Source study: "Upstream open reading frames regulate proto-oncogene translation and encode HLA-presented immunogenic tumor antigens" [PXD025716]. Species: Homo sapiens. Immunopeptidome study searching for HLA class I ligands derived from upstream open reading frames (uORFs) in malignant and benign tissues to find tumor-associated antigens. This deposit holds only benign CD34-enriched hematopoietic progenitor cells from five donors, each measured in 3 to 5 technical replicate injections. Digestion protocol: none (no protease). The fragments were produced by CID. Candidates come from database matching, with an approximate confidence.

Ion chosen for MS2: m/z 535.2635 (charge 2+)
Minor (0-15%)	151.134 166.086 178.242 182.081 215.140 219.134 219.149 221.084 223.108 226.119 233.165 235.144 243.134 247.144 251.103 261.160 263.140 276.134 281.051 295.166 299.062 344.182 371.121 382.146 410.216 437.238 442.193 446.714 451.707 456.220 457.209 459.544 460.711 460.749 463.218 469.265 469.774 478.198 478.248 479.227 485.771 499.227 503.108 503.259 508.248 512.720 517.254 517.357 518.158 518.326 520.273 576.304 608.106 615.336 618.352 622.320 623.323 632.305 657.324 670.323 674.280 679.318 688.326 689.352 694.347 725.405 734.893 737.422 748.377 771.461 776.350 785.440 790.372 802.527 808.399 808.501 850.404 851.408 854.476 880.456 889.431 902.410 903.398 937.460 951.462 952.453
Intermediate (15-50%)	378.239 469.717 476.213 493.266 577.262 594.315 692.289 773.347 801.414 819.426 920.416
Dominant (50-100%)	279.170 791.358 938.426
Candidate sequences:
#1 SYPQTDVFL [99%]
Formula: C50H72N10O16
Theoretical neutral mass: 1068.5128 Da
Error: -0.3 ppm
Matched intensity: 62%
Bond coverage: 6 of 8
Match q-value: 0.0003
Neutral mass: 1068.512 Da
Order not shown by the fragments: S1-Y2, P3-Q4
Fragment annotation: int VF-28 (219.149) | a2 (223.108) | int PQ (226.119) | int VF (247.144) | b2 (251.103) | y2-18 (261.160) | y2 (279.170) | y3 (378.239) | int PQTD (442.193) | int TDVF (463.218) | b4 (476.213) | y4 (493.266) | y5-18 (576.304) | b5 (577.262) | y5 (594.315) | b6-18 (674.280) | int PQTDVF (688.326) | b6 (692.289) | b7-18 (773.347) | b7 (791.358) | y7-18 (801.414) | y7 (819.426) | b8-18 (920.416) | b8 (938.426)